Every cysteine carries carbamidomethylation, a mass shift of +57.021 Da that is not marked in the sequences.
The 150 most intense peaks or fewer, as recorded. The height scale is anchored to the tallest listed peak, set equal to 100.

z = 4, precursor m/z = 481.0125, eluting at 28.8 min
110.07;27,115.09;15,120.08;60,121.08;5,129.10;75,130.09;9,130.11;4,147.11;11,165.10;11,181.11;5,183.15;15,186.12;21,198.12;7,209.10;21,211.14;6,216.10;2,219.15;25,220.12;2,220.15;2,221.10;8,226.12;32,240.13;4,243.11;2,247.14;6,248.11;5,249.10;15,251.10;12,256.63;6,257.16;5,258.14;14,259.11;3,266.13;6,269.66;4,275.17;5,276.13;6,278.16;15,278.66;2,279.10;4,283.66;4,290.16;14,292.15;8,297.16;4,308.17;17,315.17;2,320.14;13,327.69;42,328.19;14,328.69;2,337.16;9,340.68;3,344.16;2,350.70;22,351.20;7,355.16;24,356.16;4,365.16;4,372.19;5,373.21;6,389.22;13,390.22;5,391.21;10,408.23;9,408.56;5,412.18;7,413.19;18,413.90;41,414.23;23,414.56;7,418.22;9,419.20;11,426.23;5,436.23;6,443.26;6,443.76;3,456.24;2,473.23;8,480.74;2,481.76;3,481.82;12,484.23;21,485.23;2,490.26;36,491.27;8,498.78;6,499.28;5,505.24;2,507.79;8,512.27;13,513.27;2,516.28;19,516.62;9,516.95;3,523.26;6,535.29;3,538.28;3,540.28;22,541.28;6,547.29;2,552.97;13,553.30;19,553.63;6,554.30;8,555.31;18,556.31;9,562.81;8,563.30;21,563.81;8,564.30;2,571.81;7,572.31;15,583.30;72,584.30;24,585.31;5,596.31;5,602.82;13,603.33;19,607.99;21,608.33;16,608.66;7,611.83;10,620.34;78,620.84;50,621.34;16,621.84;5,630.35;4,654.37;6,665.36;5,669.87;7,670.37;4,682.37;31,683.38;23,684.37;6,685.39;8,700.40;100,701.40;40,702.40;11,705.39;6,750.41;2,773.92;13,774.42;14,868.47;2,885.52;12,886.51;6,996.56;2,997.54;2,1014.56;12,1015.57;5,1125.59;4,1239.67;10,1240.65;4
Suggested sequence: VFQHAVPQEGKPITNQK (0.99)
PTMs: none | Elemental formula: C86H137N25O25 | Theoretical neutral mass: 1920.0217 Da | Cleavages seen: 14 of 16 | From protein: Bleomycin hydrolase (BLMH, Q13867) | Residues: 52-68
Peak identities: 147.11 [y(1)], 275.17 [y(2)], 389.22 [y(3)], 490.26 [y(4)], 700.40 [y(6)], 350.70 [y(6)++], 885.52 [y(8)], 443.26 [y(8)++], 1014.56 [y(9)], 507.79 [y(9)++], 571.81 [y(10)++], 1239.67 [y(11)], 620.34 [y(11)++], 413.90 [y(11)+++], 669.87 [y(12)++], 705.39 [y(13)++], 773.92 [y(14)++], 516.28 [y(14)+++], 607.99 [y(16)+++], 247.14 [b(2)], 256.63 [b(4)++], 583.30 [b(5)], 292.15 [b(5)++], 682.37 [b(6)], 129.10 [y(1)-H2O], 130.09 [y(1)-NH3], 257.16 [y(2)-H2O], 258.14 [y(2)-NH3], 372.19 [y(3)-NH3], 473.23 [y(4)-NH3], 996.56 [y(9)-H2O], 997.54 [y(9)-NH3], 498.78 [y(9)-H2O++], 1125.59 [y(10)-NH3], 562.81 [y(10)-H2O++], 563.30 [y(10)-NH3++], 611.83 [y(11)-NH3++], 219.15 [a(2)], 555.31 [a(5)], 654.37 [a(6)], 181.11 [int(HA-CO)], 183.15 [int(PI-CO)], 186.12 [int(GK)], 198.12 [int(PQ-CO)], 209.10 [int(HA)], 211.14 [int(PI)], 216.10 [int(TN)], 226.12 [int(PQ)], 243.11 [int(NQ)], 266.13 [int(QH)], 276.13 [int(FQ)], 297.16 [int(EGK-H2O)], 308.17 [int(HAV)], 315.17 [int(EGK)], 344.16 [int(TNQ)], 355.16 [int(PQE)], 413.19 [int(FQH)], 426.23 [int(PITN)], 436.23 [int(QHAV)], 540.28 [int(PQEGK)], 554.30 [int(PITNQ)], 110.07 [imm. H], 120.08 [imm. F], 121.08 [imm. F 13C], 130.11 [y(1)-H2O 13C], 220.15 [a(2) 13C], 351.20 [y(6)++ 13C], 356.16 [int(PQE) 13C], 390.22 [y(3) 13C], 414.23 [y(11)+++ 13C], 414.56 [y(11)+++ 13C2], 443.76 [y(8)++ 13C], 491.27 [y(4) 13C], 499.28 [y(9)-H2O++ 13C], 516.62 [y(14)+++ 13C], 516.95 [y(14)+++ 13C2], 541.28 [int(PQEGK) 13C], 556.31 [a(5) 13C], 563.81 [y(10)-NH3++ 13C], 584.30 [b(5) 13C], 585.31 [b(5) 13C2], 608.33 [y(16)+++ 13C], 608.66 [y(16)+++ 13C2], 620.84 [y(11)++ 13C], 621.34 [y(11)++ 13C2], 621.84 [y(11)++ 13C3], 670.37 [y(12)++ 13C], 683.38 [b(6) 13C], 684.37 [b(6) 13C2], 701.40 [y(6) 13C], 702.40 [y(6) 13C2], 774.42 [y(14)++ 13C], 1015.57 [y(9) 13C]

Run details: organism=Homo sapiens. Ion dissociation was performed by HCD.